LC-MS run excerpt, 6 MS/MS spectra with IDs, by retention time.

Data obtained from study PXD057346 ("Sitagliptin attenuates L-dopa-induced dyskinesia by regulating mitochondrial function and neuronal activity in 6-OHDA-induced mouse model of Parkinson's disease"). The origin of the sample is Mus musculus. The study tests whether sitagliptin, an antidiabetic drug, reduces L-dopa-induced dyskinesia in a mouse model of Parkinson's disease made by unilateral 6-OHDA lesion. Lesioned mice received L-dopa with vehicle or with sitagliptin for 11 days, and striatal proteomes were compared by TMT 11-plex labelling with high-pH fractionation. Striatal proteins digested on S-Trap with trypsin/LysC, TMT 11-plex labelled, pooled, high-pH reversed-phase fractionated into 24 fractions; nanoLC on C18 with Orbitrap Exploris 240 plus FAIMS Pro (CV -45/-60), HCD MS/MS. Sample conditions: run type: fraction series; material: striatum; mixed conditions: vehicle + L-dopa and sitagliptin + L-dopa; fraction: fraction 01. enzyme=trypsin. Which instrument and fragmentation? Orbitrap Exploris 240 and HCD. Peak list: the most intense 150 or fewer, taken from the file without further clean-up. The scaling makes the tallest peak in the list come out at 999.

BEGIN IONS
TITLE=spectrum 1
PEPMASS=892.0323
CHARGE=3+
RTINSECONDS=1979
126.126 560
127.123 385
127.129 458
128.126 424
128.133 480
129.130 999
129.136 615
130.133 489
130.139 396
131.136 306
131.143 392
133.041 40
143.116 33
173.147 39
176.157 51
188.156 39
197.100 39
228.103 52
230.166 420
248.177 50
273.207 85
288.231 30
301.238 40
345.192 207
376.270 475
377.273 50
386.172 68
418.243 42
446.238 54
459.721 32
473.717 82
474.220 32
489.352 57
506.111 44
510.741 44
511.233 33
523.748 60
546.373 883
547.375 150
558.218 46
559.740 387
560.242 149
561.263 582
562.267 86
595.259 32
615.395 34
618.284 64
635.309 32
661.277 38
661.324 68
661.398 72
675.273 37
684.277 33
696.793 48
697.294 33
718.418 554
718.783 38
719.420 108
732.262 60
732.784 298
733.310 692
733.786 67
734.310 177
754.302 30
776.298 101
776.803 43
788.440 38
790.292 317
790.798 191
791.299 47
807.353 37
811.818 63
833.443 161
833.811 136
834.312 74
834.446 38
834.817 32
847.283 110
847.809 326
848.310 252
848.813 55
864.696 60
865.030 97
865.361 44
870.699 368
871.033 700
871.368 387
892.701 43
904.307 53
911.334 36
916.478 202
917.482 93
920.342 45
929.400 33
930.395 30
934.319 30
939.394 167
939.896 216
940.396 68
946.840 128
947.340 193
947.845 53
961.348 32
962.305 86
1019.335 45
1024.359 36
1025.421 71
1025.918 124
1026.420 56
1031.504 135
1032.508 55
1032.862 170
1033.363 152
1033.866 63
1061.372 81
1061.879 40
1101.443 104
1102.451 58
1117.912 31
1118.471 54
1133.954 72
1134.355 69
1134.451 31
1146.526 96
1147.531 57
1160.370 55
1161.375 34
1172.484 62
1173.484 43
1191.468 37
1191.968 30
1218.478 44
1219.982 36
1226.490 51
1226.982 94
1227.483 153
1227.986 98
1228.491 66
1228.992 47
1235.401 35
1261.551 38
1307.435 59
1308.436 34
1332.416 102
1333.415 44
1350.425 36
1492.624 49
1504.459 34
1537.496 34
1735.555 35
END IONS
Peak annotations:
  376.270 y1 +K[TMT6plex]
  489.352 y2 +I
  546.373 y3 +G
  661.398 y4 +D
  718.418 y5 +G
  833.443 y6 +D
  345.192 b1 +[TMT6plex]-D
  446.238 b2 +T
  561.263 b3 +D
  618.284 b4 +G
  733.310 b5 +D
  473.717 b7++ +GR
  1118.471 b9 +GD
  559.740 b9++
  595.259 b10++ +A
  675.273 b11++ +C[Carbamidomethyl]
  732.784 b12++ +D
  790.292 b13++ +D
  847.809 b14++ +D
  916.478 y7-CH4SO
  1031.504 y8-CH4SO
  1146.526 y9-CH4SO
  1261.551 y10-CH4SO
  1492.624 y12-CH4SO
  929.400 b7-NH3
  1101.443 b9-NH3
  1172.484 b10-NH3
  418.243 a2
  870.699 prec-CH4SO+++
  386.172 GDGR internal
  506.111 C[Carbamidomethyl]DDD internal
  133.041 C(cam) immonium
  230.166 intact tag
  126.126 reporter
  127.123 reporter
  127.129 reporter
  128.126 reporter
  128.133 reporter
  129.130 reporter
  129.136 reporter
  130.133 reporter
  130.139 reporter
  131.136 reporter
  131.143 reporter
  377.273 y1 isotope
  474.220 b7++ isotope
  547.375 y3 isotope
  560.242 b9++ isotope
  562.267 b3 isotope
  719.420 y5 isotope
  734.310 b5 isotope
  790.798 b13++ isotope
  791.299 b13++ 2nd isotope
  834.446 y6 isotope
  848.310 b14++ isotope
  848.813 b14++ 2nd isotope
  871.033 prec-CH4SO+++ isotope
  871.368 prec-CH4SO+++ 2nd isotope
  917.482 y7-CH4SO isotope
  930.395 b7-NH3 isotope
  1032.508 y8-CH4SO isotope
  1102.451 b9-NH3 isotope
  1147.531 y9-CH4SO isotope
  1173.484 b10-NH3 isotope
ID: [TMT6plex]-DTDGDGRGDAC[Carbamidomethyl]DDDM[Oxidation]DGDGIK[TMT6plex]
ID confidence: almost certain
PTMs: a TMT 6/10/11-plex tag on the N-terminus, carbamidomethylation on C11, oxidation on M15 and a TMT 6/10/11-plex tag on K21
Precursor error: -15.7 ppm
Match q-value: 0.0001
From protein: Thrombospondin-4 (Thbs4, Q9Z1T2)
Position in protein: 558-578

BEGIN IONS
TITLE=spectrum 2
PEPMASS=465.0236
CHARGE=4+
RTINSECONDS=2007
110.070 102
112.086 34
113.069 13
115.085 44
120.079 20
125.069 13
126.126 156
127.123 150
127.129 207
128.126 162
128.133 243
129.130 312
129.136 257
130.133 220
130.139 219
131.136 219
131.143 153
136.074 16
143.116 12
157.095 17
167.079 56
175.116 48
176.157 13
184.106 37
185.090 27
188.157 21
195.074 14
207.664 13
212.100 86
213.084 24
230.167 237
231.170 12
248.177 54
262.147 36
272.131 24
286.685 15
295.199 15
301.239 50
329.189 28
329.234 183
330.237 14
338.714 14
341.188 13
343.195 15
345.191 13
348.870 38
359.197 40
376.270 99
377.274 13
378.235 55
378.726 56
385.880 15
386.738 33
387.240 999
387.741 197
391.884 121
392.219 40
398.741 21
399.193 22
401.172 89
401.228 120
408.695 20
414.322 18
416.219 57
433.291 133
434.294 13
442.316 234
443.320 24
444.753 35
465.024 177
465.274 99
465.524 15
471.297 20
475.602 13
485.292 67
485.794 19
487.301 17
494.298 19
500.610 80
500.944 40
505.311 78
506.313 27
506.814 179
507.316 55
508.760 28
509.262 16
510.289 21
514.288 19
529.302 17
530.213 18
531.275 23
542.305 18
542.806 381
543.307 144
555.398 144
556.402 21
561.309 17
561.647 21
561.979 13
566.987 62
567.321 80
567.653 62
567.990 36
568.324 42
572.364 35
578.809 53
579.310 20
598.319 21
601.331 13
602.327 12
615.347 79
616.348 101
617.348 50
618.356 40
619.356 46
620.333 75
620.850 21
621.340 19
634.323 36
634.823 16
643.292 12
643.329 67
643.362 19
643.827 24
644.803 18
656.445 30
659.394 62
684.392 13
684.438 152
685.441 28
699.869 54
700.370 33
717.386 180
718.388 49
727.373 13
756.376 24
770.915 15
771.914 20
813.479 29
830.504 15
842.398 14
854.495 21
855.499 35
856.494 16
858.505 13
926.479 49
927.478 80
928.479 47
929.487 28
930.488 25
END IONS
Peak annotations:
  376.270 y1 +K[TMT6plex]
  433.291 y2 +G
  295.199 y3++ +R
  338.714 y4++ +S
  387.240 y5++ +P
  444.753 y6++ +D
  348.870 y7+++ +R
  391.884 y8+++ +E
  510.289 y11+++ +ILE
  329.234 b1 +[TMT6plex]-V
  442.316 b2 +I
  555.398 b3 +L
  684.438 b4 +E
  813.479 b5 +E
  485.292 b6++ +R
  542.806 b7++ +D
  475.602 b10+++ +PSR
  572.364 y3-NH3
  286.685 y3-NH3++
  659.394 y4-NH3
  378.235 y5-H2O++
  378.726 y5-NH3++
  514.288 y7-NH3++
  578.809 y8-NH3++
  643.329 y9-NH3++
  699.869 y10-NH3++
  301.239 a1
  414.322 a2
  656.445 a4
  465.024 prec++++
  157.095 PS-CO internal
  167.079 PS-H2O internal
  185.090 PS internal
  213.084 DP internal
  272.131 RD internal
  341.188 PSR internal
  401.172 ERD internal
  530.213 EERD internal
  112.086 R-NH3 immonium
  230.167 intact tag
  126.126 reporter
  127.123 reporter
  127.129 reporter
  128.126 reporter
  128.133 reporter
  129.130 reporter
  129.136 reporter
  130.133 reporter
  130.139 reporter
  131.136 reporter
  131.143 reporter
  231.170 intact tag isotope
  330.237 b1 isotope
  377.274 y1 isotope
  387.741 y5++ isotope
  392.219 y8+++ isotope
  434.294 y2 isotope
  443.320 b2 isotope
  465.274 prec++++ isotope
  465.524 prec++++ 2nd isotope
  485.794 b6++ isotope
  543.307 b7++ isotope
  556.402 b3 isotope
  579.310 y8-NH3++ isotope
  643.827 y9-NH3++ isotope
  685.441 b4 isotope
  700.370 y10-NH3++ isotope
ID: [TMT6plex]-VILEERDPSRGK[TMT6plex]
ID confidence: almost certain
PTMs: a TMT 6/10/11-plex tag on the N-terminus and a TMT 6/10/11-plex tag on K12
Precursor error: -12.5 ppm
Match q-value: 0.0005
From protein: Regulator of G-protein signaling 12 (Rgs12, Q8CGE9)
Position in protein: 1099-1110

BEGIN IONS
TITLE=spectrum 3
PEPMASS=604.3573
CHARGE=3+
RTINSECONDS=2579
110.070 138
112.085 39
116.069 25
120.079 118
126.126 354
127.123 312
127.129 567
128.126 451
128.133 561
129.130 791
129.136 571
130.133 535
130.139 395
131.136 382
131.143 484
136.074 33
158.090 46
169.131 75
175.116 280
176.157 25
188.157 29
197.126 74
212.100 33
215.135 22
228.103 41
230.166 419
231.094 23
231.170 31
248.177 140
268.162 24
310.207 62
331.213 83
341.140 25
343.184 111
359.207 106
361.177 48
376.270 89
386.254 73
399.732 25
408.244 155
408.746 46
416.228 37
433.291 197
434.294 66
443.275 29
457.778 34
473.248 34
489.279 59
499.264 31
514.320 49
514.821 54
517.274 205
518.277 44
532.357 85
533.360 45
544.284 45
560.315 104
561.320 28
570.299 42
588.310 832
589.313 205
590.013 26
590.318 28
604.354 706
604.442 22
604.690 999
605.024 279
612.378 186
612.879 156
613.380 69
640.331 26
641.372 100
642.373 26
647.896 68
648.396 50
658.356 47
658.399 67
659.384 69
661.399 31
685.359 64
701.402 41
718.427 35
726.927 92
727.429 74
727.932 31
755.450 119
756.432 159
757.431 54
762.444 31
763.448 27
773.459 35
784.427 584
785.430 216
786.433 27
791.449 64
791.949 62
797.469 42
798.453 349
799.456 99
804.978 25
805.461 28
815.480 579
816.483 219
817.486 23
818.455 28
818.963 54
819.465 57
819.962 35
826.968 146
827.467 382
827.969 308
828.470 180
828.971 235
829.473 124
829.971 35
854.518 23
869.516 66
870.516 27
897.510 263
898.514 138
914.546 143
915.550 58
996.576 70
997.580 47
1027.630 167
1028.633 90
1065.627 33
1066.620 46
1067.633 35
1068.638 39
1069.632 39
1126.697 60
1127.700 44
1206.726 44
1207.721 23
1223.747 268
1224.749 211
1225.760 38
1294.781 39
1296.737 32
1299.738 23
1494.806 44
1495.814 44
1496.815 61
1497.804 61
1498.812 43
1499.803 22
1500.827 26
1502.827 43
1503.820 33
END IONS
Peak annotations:
  175.116 y1 +R
  361.177 y3 +GE
  718.427 y4 +K[TMT6plex]
  815.480 y5 +P
  408.244 y5++
  914.546 y6 +V
  457.778 y6++
  1027.630 y7 +L
  514.320 y7++
  1126.697 y8 +V
  1223.747 y9 +P
  612.378 y9++
  1294.781 y10 +A
  647.896 y10++
  726.927 y12++ +GT
  359.207 b1 +[TMT6plex]-E
  416.228 b2 +G
  517.274 b3 +T
  588.310 b4 +A
  685.359 b5 +P
  784.427 b6 +V
  897.510 b7 +L
  996.576 b8 +V
  158.090 y1-NH3
  701.402 y4-NH3
  797.469 y5-H2O
  798.453 y5-NH3
  399.732 y5-NH3++
  1206.726 y9-NH3
  499.264 b3-H2O
  570.299 b4-H2O
  331.213 a1
  489.279 a3
  560.315 a4
  756.432 a6
  869.516 a7
  604.354 prec+++
  169.131 PV-CO internal
  197.126 PV internal
  268.162 APV internal
  310.207 PVL internal
  641.372 PK[TMT6plex]GE internal
  112.085 R-NH3 immonium
  230.166 intact tag
  126.126 reporter
  127.123 reporter
  127.129 reporter
  128.126 reporter
  128.133 reporter
  129.130 reporter
  129.136 reporter
  130.133 reporter
  130.139 reporter
  131.136 reporter
  131.143 reporter
  231.170 intact tag isotope
  408.746 y5++ isotope
  514.821 y7++ isotope
  518.277 b3 isotope
  561.320 a4 isotope
  589.313 b4 isotope
  590.318 b4 2nd isotope
  604.690 prec+++ isotope
  605.024 prec+++ 2nd isotope
  612.879 y9++ isotope
  613.380 y9++ 2nd isotope
  642.373 PK[TMT6plex]GE internal isotope
  648.396 y10++ isotope
  727.429 y12++ isotope
  727.932 y12++ 2nd isotope
  757.431 a6 isotope
  785.430 b6 isotope
  786.433 b6 2nd isotope
  799.456 y5-NH3 isotope
  816.483 y5 isotope
  817.486 y5 2nd isotope
  870.516 a7 isotope
  898.514 b7 isotope
  915.550 y6 isotope
  997.580 b8 isotope
  1028.633 y7 isotope
  1127.700 y8 isotope
  1207.721 y9-NH3 isotope
  1224.749 y9 isotope
  1225.760 y9 2nd isotope
ID: [TMT6plex]-EGTAPVLVPK[TMT6plex]GER
ID confidence: almost certain
PTMs: a TMT 6/10/11-plex tag on the N-terminus and a TMT 6/10/11-plex tag on K10
Precursor error: -12.0 ppm
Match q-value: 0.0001
From protein: Voltage-dependent N-type calcium channel subunit alpha-1B (Cacna1b, O55017)
Position in protein: 939-951

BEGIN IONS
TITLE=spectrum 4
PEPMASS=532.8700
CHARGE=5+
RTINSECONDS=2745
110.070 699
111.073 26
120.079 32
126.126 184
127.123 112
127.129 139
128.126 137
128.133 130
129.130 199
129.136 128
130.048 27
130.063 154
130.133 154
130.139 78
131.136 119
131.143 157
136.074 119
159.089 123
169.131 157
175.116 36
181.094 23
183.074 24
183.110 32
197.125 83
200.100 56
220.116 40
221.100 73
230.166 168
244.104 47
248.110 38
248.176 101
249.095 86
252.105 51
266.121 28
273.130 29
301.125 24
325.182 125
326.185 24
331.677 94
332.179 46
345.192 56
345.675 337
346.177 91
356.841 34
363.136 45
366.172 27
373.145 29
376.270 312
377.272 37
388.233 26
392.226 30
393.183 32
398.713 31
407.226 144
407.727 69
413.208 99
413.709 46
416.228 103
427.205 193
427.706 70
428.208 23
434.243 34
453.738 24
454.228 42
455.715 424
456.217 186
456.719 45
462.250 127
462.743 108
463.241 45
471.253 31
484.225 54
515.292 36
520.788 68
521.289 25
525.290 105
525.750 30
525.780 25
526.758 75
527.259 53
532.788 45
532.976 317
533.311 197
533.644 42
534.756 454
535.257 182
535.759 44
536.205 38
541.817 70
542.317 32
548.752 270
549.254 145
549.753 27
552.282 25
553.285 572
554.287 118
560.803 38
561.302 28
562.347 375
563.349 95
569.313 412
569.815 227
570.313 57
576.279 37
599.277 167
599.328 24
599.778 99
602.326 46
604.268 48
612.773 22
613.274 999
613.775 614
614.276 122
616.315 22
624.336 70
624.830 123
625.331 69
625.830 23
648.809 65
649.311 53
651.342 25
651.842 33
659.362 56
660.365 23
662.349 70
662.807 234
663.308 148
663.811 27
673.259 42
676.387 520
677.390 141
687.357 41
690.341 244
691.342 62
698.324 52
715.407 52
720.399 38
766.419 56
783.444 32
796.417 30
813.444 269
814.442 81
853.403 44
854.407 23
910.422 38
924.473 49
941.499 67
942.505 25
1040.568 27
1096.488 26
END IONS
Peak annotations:
  376.270 y1 +K[TMT6plex]
  562.347 y2 +W
  676.387 y3 +N
  813.444 y4 +H
  407.226 y4++
  941.499 y5 +Q
  471.253 y5++
  1040.568 y6 +V
  520.788 y6++
  569.313 y7++ +P
  345.192 b1 +[TMT6plex]-D
  416.228 b2 +A
  553.285 b3 +H
  690.341 b4 +H
  345.675 b4++
  853.403 b5 +Y
  427.205 b5++
  910.422 b6 +G
  455.715 b6++
  548.752 b7++ +W
  366.172 b7+++
  613.274 b8++ +E
  662.807 b9++ +V
  698.324 b10++ +A
  659.362 y3-NH3
  796.417 y4-NH3
  398.713 y4-NH3++
  924.473 y5-NH3
  462.743 y5-NH3++
  560.803 y7-NH3++
  624.830 y8-NH3++
  604.268 b8-H2O++
  388.233 a2
  525.290 a3
  662.349 a4
  169.131 PV-CO internal
  197.125 PV internal
  200.100 AQ internal
  244.104 GW internal
  252.105 HN internal
  266.121 QH internal
  273.130 HY-CO internal
  301.125 HY internal
  325.182 QPV internal
  373.145 GWE internal
  428.208 EVAQ internal
  536.205 YGWE internal
  576.279 PVQHN internal
  110.070 H immonium
  136.074 Y immonium
  159.089 W immonium
  230.166 intact tag
  126.126 reporter
  127.123 reporter
  127.129 reporter
  128.126 reporter
  128.133 reporter
  129.130 reporter
  129.136 reporter
  130.133 reporter
  130.139 reporter
  131.136 reporter
  131.143 reporter
  111.073 H immonium isotope
  326.185 QPV internal isotope
  346.177 b4++ isotope
  377.272 y1 isotope
  407.727 y4++ isotope
  427.706 b5++ isotope
  456.217 b6++ isotope
  456.719 b6++ 2nd isotope
  463.241 y5-NH3++ isotope
  521.289 y6++ isotope
  549.254 b7++ isotope
  549.753 b7++ 2nd isotope
  554.287 b3 isotope
  561.302 y7-NH3++ isotope
  563.349 y2 isotope
  569.815 y7++ isotope
  570.313 y7++ 2nd isotope
  613.775 b8++ isotope
  614.276 b8++ 2nd isotope
  625.331 y8-NH3++ isotope
  625.830 y8-NH3++ 2nd isotope
  660.365 y3-NH3 isotope
  663.308 b9++ isotope
  663.811 b9++ 2nd isotope
  677.390 y3 isotope
  691.342 b4 isotope
  814.442 y4 isotope
  854.407 b5 isotope
  942.505 y5 isotope
ID: [TMT6plex]-DAHHYGWEVAQPVQHNWK[TMT6plex]
ID confidence: almost certain
PTMs: a TMT 6/10/11-plex tag on the N-terminus and a TMT 6/10/11-plex tag on K18
Precursor error: -11.8 ppm
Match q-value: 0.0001
From protein: Thioredoxin reductase 2, mitochondrial (Txnrd2, Q9JLT4)
Position in protein: 109-126

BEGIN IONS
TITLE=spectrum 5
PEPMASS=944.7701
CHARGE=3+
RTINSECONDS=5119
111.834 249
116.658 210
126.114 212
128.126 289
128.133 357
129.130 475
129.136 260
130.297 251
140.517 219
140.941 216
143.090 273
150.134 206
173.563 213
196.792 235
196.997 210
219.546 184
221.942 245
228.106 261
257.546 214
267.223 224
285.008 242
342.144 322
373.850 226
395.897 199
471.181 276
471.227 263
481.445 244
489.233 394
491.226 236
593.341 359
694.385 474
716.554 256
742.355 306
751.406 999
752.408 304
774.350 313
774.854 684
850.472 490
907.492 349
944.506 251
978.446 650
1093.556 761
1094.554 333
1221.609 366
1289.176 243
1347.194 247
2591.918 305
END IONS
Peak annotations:
  593.341 b3 +[TMT6plex]-YSI
  694.385 b4 +T
  751.406 b5 +G
  850.472 b6 +V
  907.492 b7 +G
  1093.556 b9 +AD
  1221.609 b10 +Q
  489.233 y5-CH4SO
  978.446 y9-CH4SO
  342.144 PPM[Oxidation] internal
  471.181 PPM[Oxidation]E internal
  128.126 reporter
  128.133 reporter
  129.130 reporter
  129.136 reporter
  752.408 b5 isotope
  1094.554 b9 isotope
ID: [TMT6plex]-YSITGVGADQPPM[Oxidation]EVFNIDSM[Oxidation]SGR
ID confidence: highly likely
PTMs: a TMT 6/10/11-plex tag on the N-terminus, oxidation on M13 and oxidation on M21
Precursor error: -15.0 ppm
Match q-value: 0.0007
From protein: Cadherin-4 (Cdh4, P39038)
Position in protein: 202-225

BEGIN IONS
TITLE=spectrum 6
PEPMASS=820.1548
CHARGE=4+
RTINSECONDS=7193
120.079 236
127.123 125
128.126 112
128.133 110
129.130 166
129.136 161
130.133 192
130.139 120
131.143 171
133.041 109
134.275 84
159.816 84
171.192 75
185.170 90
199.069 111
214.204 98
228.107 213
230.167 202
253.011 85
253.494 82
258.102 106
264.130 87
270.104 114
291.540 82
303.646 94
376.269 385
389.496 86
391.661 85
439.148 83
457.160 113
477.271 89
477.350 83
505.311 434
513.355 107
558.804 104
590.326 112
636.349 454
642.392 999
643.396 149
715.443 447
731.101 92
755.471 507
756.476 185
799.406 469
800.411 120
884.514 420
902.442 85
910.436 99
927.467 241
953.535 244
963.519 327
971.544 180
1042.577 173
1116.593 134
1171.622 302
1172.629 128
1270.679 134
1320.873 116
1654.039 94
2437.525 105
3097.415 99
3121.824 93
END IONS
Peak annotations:
  376.269 y1 +K[TMT6plex]
  505.311 y2 +E
  636.349 y3 +M
  799.406 y4 +Y
  927.467 y5 +Q
  513.355 b3 +[TMT6plex]-GIL
  642.392 b4 +E
  755.471 b5 +I
  884.514 b6 +E
  971.544 b7 +S
  1042.577 b8 +A
  1171.622 b9 +E
  1270.679 b10 +V
  910.436 y5-NH3
  953.535 b7-H2O
  120.079 F immonium
  133.041 C(cam) immonium
  230.167 intact tag
  127.123 reporter
  128.126 reporter
  128.133 reporter
  129.130 reporter
  129.136 reporter
  130.133 reporter
  130.139 reporter
  131.143 reporter
  643.396 b4 isotope
  756.476 b5 isotope
  800.411 y4 isotope
  1172.629 b9 isotope
ID: [TMT6plex]-GILEIESAEVSGNSEVC[Carbamidomethyl]SFLQYMEK[TMT6plex]
ID confidence: highly likely
PTMs: a TMT 6/10/11-plex tag on the N-terminus, carbamidomethylation on C17 and a TMT 6/10/11-plex tag on K25
Precursor error: -12.2 ppm
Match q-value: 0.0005
From protein: FYVE, RhoGEF and PH domain-containing protein 4 (Fgd4, Q91ZT5)
Position in protein: 631-655